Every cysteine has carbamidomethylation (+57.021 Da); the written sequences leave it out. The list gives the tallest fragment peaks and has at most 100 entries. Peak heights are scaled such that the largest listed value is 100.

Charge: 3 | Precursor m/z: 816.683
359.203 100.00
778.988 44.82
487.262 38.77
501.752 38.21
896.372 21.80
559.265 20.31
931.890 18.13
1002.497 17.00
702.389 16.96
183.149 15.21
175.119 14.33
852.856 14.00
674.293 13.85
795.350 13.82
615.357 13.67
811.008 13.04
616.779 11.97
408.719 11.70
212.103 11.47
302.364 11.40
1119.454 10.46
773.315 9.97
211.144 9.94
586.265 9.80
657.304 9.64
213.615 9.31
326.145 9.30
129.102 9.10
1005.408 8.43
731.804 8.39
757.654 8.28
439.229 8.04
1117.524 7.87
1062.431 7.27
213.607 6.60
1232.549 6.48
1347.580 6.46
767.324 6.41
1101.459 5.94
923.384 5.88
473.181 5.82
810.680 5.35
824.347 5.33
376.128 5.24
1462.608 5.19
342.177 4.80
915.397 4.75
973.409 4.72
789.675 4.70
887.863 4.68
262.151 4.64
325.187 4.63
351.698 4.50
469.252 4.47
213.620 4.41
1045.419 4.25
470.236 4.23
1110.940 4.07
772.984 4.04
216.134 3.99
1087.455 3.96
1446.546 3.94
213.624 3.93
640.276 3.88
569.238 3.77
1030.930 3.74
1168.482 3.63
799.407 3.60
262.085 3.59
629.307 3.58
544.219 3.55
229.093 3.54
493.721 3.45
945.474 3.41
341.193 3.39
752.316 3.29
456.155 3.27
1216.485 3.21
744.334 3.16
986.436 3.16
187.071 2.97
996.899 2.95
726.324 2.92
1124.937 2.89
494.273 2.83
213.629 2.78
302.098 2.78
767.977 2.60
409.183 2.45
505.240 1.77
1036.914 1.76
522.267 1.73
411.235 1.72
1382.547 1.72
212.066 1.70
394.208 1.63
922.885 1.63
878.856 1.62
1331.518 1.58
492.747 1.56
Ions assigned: {"175.119": "y1 +R", "262.151": "y2 +S", "359.203": "y3 +P", "487.262": "y4 +Q", "615.357": "y5 +K", "702.389": "y6 +S", "351.698": "y6^2", "408.719": "y7^2 +N", "945.474": "y8 +E", "1002.497": "y9 +G", "501.752": "y9^2", "1117.524": "y10 +D", "559.265": "y10^2", "1232.549": "y11 +D", "616.779": "y11^2", "1347.580": "y12 +D", "674.293": "y12^2", "1462.608": "y13 +D", "731.804": "y13^2", "767.324": "y14^2 +A", "824.347": "y15^2 +N", "852.856": "y16^2 +G", "896.372": "y17^2 +S", "931.890": "y18^2 +A", "1005.408": "y19^2 +M(+15.99)", "1062.431": "y20^2 +N", "1119.454": "y21^2 +N", "778.988": "y22^3 +P", "211.144": "b2 +LP", "325.187": "b3 +N", "439.229": "b4 +N", "586.265": "b5 +M(+15.99)", "657.304": "b6 +A", "744.334": "b7 +S", "915.397": "b9 +GN", "986.436": "b10 +A", "1101.459": "b11 +D", "1216.485": "b12 +D", "1331.518": "b13 +D", "1446.546": "b14 +D", "1045.419": "b20^2", "341.193": "y3-H2O", "342.177": "y3-NH3", "469.252": "y4-H2O", "470.236": "y4-NH3", "799.407": "y7-NH3", "492.747": "y9-H2O^2", "887.863": "y17-NH3^2", "922.885": "y18-H2O^2", "923.384": "y18-NH3^2", "973.409": "y19-CH4SO^2", "996.899": "y19-NH3^2", "1087.455": "y21-CH4SO^2", "1110.940": "y21-NH3^2", "522.267": "b5-CH4SO", "569.238": "b5-NH3", "640.276": "b6-NH3", "726.324": "b7-H2O", "1382.547": "b14-CH4SO", "1036.914": "b20-NH3^2", "183.149": "a2", "411.235": "a4", "629.307": "a6", "795.350": "prec-CH4SO^3", "810.680": "prec-H2O^3", "811.008": "prec-NH3^3", "187.071": "AD internal", "212.103": "PN internal", "216.134": "SK internal", "229.093": "NN internal", "262.085": "NM(+15.99) internal", "302.098": "ADD internal", "326.145": "PNN internal", "376.128": "NNM(+15.99) internal", "473.181": "PNNM(+15.99) internal", "544.219": "PNNM(+15.99)A internal"}
Putative peptide: LPNNM(+15.99)ASGNADDDDGENSKQPSR, probability 99%
PTMs: oxidation on M5 | Chemical formula: C94H150N32O43S | Calculated mass: 2447.0255 Da | Matched intensity: 87% | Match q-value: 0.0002 | Peptide ends: one end was not made by the enzyme

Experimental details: Species sampled: Legionella pneumophila. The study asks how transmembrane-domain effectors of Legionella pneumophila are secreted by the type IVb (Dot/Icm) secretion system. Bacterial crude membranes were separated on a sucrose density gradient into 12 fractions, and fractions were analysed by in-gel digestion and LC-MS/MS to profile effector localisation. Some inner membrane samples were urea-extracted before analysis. The peptides result from digestion with trypsin. Fragmentation was carried out by HCD, with Q Exactive as the instrument.